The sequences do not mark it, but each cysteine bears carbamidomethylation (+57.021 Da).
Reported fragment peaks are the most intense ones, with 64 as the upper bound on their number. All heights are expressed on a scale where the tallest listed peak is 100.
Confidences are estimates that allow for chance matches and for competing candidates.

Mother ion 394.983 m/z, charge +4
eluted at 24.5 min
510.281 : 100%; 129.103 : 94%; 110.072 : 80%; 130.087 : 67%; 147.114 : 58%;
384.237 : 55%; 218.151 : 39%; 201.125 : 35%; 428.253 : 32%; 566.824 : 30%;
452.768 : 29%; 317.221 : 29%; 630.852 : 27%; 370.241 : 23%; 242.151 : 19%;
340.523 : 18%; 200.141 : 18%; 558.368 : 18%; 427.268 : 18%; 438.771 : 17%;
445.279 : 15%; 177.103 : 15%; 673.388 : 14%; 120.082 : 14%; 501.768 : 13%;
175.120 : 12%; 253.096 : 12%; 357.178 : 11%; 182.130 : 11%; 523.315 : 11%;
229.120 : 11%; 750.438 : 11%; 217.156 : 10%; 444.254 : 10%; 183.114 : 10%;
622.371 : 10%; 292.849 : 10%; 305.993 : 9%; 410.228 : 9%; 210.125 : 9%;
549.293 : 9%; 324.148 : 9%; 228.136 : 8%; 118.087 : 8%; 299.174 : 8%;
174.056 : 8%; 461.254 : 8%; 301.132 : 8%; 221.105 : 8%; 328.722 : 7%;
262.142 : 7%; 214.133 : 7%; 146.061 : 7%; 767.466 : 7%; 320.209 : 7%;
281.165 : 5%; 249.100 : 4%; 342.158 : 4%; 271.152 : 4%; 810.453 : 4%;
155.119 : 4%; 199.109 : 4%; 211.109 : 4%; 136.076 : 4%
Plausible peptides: {"RNRLVQHDLQVAK": "secure, 99%"}
Molecular formula: C67H117N25O19
Monoisotopic mass: 1575.8958 Da
Explained intensity: 78%
Backbone bonds with an ion: 10 of 12
Protein match: Coiled-coil domain-containing protein 50 (CCDC50, Q8IVM0)
Organism: Homo sapiens
Peak labels:
mz,ion
110.072,imm H
129.103,y1-H2O
130.087,y1-NH3
147.114,y1
200.141,y2-H2O
201.125,y2-NH3
214.133,b3++
218.151,y2
228.136,internal-VQ
229.120,internal-DL
242.151,internal-LQ
253.096,internal-HD
271.152,b2
299.174,internal-QVA
317.221,y3
320.209,b5++
340.523,b8+++
357.178,internal-DLQ
384.237,b6++
410.228,b3-NH3
427.268,y4-H2O
428.253,y4-NH3
444.254,b7-NH3++
445.279,y4
452.768,b7++
501.768,b8-NH3++
510.281,b8++
523.315,b4-NH3
558.368,y5
566.824,b9++
630.852,b10++
673.388,y6
750.438,b6-NH3
767.466,b6
810.453,y7

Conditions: Sampled organism(s): Homo sapiens. These are HCD spectra.